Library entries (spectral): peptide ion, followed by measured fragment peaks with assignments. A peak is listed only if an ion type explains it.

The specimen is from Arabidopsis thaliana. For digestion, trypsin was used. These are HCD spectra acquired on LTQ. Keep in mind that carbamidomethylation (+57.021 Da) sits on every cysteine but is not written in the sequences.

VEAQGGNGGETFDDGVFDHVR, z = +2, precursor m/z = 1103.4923
101.071: 0.10 [Q immonium]
175.119: 0.58 [y1]
200.102: 0.21 [internal-AQ]
201.123: 0.28 [a2]
229.118: 0.78 [b2]
274.186: 0.30 [y2]
300.155: 0.30 [b3]
311.135: 0.09 [internal-EAQ-H2O]
329.145: 0.11 [internal-EAQ]
411.245: 0.94 [y3]
428.216: 0.14 [b4]
485.228: 0.06 [b5]
526.273: 0.30 [y4]
542.249: 0.05 [b6]
639.269: 0.05 [b7-NH3]
656.298: 0.10 [b7]
673.340: 0.61 [y5]
713.319: 0.07 [b8]
772.403: 0.06 [y6]
829.430: 1.00 [y7]
861.382: 0.08 [y16^2]
880.879: 0.06 [y17-H2O^2]
881.375: 0.13 [b10-H2O]
882.367: 0.07 [b10-NH3]
889.891: 0.25 [y17^2]
899.374: 0.07 [b10]
944.456: 0.52 [y8]
944.913: 0.10 [y18-H2O^2]
953.925: 0.08 [y18^2]
980.923: 0.16 [y19-NH3^2]
989.438: 0.45 [y19^2]
1045.452: 0.07 [y20-NH3^2]
1053.948: 0.06 [y20^2]
1059.484: 0.42 [y9]
1094.492: 0.20 [precursor-H2O^2]
1094.982: 0.49 [precursor-NH3^2]
1206.550: 0.28 [y10]
1307.602: 0.37 [y11]
1436.638: 0.11 [y12]
1493.666: 0.17 [y13]
1550.687: 0.28 [y14]
1664.721: 0.11 [y15]
1721.759: 0.09 [y16]
1761.727: 0.07 [y17-NH3]
1778.779: 0.24 [y17]
Confidence: 99%

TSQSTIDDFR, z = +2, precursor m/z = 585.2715
101.071: 0.75 [Q immonium]
120.081: 0.52 [F immonium]
158.092: 0.17 [y1-NH3]
161.092: 0.32 [a2]
171.077: 0.17 [b2-H2O]
175.119: 0.49 [y1]
189.087: 0.27 [b2]
322.186: 1.00 [y2]
437.214: 0.20 [y3]
482.231: 0.21 [y8-H2O^2]
552.241: 0.28 [y4]
665.325: 0.24 [y5]
766.371: 0.28 [y6]
853.404: 0.62 [y7]
Confidence: 90%